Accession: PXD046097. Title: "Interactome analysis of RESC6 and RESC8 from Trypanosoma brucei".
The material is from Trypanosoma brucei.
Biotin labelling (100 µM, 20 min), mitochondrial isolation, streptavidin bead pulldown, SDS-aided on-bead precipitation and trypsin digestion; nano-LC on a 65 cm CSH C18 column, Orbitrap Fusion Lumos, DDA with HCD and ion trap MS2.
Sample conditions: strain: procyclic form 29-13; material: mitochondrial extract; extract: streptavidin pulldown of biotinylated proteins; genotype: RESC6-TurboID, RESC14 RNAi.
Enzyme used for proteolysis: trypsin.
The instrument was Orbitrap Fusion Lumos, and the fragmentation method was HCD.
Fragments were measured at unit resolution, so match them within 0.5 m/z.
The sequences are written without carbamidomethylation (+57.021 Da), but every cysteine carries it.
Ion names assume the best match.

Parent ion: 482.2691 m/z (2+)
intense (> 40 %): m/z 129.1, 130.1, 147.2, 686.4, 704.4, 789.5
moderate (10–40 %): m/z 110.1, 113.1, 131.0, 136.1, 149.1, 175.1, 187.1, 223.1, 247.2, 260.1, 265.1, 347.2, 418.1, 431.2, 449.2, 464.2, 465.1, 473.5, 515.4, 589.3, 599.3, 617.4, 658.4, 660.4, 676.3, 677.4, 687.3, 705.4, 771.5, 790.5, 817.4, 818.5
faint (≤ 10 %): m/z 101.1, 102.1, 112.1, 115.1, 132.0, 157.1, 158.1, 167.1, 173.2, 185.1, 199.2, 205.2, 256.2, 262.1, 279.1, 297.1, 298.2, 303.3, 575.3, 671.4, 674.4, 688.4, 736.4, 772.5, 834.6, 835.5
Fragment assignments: {"129.1": "y1-H2O", "147.2": "y1", "704.4": "b6", "686.4": "b6-H2O", "449.2": "b3", "705.4": "b6 iso1", "817.4": "b7", "473.5": "precursor-H2O++", "431.2": "b3-H2O", "260.1": "y2", "617.4": "b5", "265.1": "a2", "515.4": "y5", "136.1": "Imm-Y", "599.3": "b5-H2O", "347.2": "y3", "818.5": "b7 iso1", "589.3": "a5", "102.1": "a1", "834.6": "y7", "671.4": "y6"}
Candidates, best first:
  EYRPASLK (prob. 99%)
Monoisotopic mass: 962.5185 Da; Mass error: +5.3 ppm; Intensity explained: 44%; Bond coverage: 6 of 7; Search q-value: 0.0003; From protein: Hypoxanthine-guanine phosphoribosyltransferase, putative (Tb10.70.6660, Q38CA1); Protein positions: 166-173; Observed mass: 962.524 Da